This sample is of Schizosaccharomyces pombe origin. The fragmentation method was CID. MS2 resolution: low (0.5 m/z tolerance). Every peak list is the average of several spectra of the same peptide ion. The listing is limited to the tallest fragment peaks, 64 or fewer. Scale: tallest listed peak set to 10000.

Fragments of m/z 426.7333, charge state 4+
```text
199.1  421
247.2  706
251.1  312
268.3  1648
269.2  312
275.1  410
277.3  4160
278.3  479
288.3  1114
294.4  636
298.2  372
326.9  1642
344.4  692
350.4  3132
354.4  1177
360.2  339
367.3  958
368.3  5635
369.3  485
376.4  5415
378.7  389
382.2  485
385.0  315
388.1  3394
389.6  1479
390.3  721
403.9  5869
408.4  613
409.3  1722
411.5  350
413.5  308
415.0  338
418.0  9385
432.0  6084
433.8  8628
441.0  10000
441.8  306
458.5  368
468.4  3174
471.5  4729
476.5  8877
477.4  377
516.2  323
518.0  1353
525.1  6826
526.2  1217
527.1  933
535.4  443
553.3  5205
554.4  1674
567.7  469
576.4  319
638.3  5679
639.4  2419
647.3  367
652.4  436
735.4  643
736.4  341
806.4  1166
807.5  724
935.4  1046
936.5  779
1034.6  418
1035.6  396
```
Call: EYLHLPAEVVPATHK (prob. 99%)
Chemical formula: C79H122N20O22; Monoisotopic mass: 1702.9043 Da; Intensity explained: 69%; Cleavages seen: 8 of 14
Annotation: y8++ = 441.0; y9++ = 476.5; y12+++ = 433.8; y10++ = 525.1; b7-H2O++ = 403.9; b5-H2O+ = 638.3; y7++ = 376.4; y5+ = 553.3; y13+++ = 471.5; y5++ = 277.3; y11+++ or b3-H2O+ = 388.1; b8-H2O++ = 468.4; y10+++ = 350.4; b5-H2O+ 13C = 639.4; y5+ 13C = 554.4; y6++ = 326.9; b9-H2O++ = 518.0; b7-H2O+ = 806.4; y8-H2O+++ = 288.3; b8-H2O+ = 935.4; y3-H2O+ or y7-H2O++ = 367.3; b8-H2O+ 13C = 936.5; b7-H2O+ 13C = 807.5; b6-H2O+ = 735.4; y6+ = 652.4; b9-H2O+ = 1034.6; b2-H2O+ = 275.1; b6-H2O+ 13C = 736.4; b10++ = 576.4